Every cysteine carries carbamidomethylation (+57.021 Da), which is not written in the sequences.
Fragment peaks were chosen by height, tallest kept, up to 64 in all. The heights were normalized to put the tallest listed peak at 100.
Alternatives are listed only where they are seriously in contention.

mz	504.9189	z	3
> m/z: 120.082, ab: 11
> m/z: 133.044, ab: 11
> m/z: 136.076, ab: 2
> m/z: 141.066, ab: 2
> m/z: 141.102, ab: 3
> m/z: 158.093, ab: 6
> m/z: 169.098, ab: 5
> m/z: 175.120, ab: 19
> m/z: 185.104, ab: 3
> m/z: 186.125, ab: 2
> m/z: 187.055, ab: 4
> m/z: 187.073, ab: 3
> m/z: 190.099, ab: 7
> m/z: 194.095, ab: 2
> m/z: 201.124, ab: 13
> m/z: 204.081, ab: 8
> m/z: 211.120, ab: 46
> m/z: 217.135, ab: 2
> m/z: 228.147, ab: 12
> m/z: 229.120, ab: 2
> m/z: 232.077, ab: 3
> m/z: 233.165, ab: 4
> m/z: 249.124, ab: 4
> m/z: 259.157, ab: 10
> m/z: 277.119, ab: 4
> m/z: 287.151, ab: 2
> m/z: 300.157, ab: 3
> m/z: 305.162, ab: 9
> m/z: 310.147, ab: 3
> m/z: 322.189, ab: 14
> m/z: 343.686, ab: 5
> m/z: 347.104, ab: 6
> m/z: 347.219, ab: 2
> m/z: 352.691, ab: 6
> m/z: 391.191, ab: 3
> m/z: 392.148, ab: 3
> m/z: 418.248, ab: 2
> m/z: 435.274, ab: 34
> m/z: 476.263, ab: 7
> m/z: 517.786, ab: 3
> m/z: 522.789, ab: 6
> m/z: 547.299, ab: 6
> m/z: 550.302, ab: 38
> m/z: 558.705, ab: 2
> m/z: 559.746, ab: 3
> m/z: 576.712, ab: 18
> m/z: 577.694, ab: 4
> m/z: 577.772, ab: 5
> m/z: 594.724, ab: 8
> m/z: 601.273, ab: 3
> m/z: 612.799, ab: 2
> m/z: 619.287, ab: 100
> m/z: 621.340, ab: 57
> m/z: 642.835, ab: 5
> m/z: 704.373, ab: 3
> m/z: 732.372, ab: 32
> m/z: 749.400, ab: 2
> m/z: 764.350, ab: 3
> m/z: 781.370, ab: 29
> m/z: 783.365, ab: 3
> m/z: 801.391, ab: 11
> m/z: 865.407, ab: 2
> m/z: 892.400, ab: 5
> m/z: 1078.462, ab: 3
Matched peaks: y(1) +R 175.120 | y(2) +F 322.189 | y(3) +L 435.274 | y(4) +D 550.302 | y(5) +A 621.340 | y(6) +C 781.370 | y(6)(2+) 391.191 | b(2) +AR 228.147 | b(5) +FED 619.287 | b(5)(2+) 310.147 | b(6) +L 732.372 | b(7) +C 892.400 | b(9) +AD 1078.462 | y(1)-17 158.093 | y(2)-17 305.162 | y(3)-17 418.248 | y(6)-17 764.350 | b(2)-17 211.120 | b(5)-18 601.273 | a(3) 347.219 | a(6) 704.373 | internal-AD 187.073 | internal-DL-28 201.124 | internal-CA-28 204.081 | internal-DL 229.120 | internal-CA 232.077 | internal-FE-28 249.124 | internal-FE 277.119 | internal-ADL 300.157 | internal-CAD 347.104 | internal-FED 392.148 | immonium F 120.082 | immonium C(cam) 133.044
Sequences that fit: {"ARFEDLCADLFR": "99%"}
Mods: only the fixed ones
Theoretical neutral mass: 1511.7191 Da
Matched intensity: 77%
Bonds covered: 8 of 11
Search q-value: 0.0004
From protein: Heat shock protein 70 (AM593_07922, A0A3R5TLC8)
Position in protein: 182-193
Protein's organism: Mytilus galloprovincialis
Observed mass: 1511.735 Da

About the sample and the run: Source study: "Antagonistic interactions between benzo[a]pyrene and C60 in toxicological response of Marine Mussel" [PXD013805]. The sample originates from Mytilus galloprovincialis. The sample: material: digestive gland. The peptides come from proteins digested with trypsin. For these measurements the instrument was LTQ Orbitrap Velos.